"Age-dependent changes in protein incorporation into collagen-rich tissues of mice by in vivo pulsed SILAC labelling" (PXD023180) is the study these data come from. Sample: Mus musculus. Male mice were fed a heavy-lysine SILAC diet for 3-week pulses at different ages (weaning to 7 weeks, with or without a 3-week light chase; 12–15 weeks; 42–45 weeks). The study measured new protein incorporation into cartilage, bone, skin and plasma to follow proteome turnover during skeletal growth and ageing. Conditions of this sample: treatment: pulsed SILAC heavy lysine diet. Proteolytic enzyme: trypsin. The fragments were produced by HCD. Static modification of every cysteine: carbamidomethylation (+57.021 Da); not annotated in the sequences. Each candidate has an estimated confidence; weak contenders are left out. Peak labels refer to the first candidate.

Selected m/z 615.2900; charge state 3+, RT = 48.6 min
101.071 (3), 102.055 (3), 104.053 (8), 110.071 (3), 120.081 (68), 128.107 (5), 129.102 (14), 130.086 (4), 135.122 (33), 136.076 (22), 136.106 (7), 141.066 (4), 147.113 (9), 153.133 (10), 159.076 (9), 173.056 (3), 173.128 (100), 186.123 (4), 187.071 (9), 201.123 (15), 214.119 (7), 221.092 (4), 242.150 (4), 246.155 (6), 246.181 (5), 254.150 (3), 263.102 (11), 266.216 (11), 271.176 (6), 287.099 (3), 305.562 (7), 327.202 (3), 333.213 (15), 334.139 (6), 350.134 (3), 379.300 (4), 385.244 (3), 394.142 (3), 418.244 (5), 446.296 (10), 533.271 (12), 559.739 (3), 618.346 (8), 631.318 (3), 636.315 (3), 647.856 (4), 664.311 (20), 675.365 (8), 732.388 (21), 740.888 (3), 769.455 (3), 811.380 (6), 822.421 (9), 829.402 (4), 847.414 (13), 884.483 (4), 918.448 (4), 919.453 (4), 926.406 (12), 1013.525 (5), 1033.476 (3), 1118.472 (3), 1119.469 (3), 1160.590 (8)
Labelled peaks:
| m/z | ion |
|---|---|
| 147.113 | y1 +K |
| 246.181 | y2 +V |
| 333.213 | y3 +S |
| 446.296 | y4 +I |
| 618.346 | y6 +GD |
| 675.365 | y7 +G |
| 732.388 | y8 +G |
| 847.414 | y9 +D |
| 918.448 | y10 +A |
| 1033.476 | y11 +D |
| 271.176 | b3 +KAA |
| 418.244 | b4 +F |
| 533.271 | b5 +D |
| 664.311 | b6 +M |
| 811.380 | b7 +F |
| 926.406 | b8 +D |
| 129.102 | y1-H2O |
| 130.086 | y1-NH3 |
| 829.402 | y9-H2O |
| 254.150 | b3-NH3 |
| 636.315 | a6 |
| 287.099 | internal-DGGG |
| 334.139 | internal-AFD |
| 394.142 | internal-FDM |
| 104.053 | immonium M |
| 120.081 | immonium F |
| 919.453 | y10 M+1 |
Likeliest peptide: KAAFDMFDADGGGDISVK
Assignment confidence: high
Molecular formula: C80H122N20O28S
Matched intensity: 45%
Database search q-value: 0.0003
Protein match: Troponin C, skeletal muscle (Tnnc2, P20801)
Residues: 21-38
Protein's organism: Mus musculus
Neutral mass: 1842.848 Da
Order taken from the database: K1-A3, G13-D14